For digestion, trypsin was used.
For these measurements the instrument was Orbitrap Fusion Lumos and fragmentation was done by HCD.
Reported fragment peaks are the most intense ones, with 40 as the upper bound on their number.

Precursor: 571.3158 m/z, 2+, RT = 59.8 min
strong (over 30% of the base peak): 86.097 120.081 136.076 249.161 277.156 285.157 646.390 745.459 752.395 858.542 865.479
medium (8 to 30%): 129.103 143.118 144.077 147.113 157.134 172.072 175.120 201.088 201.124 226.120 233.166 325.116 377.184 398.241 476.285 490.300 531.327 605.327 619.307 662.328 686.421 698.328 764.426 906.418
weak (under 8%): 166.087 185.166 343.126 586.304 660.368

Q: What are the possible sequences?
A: LYIFDTTLR
Estimated confidence: 99%

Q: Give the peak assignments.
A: 175.12: y1+; 490.30: y4+; 605.33: y5+; 752.40: y6+; 865.48: y7+; 277.16: b2+; 249.16: a2+; 86.10: L/I immonium; 120.08: F immonium; 136.08: Y immonium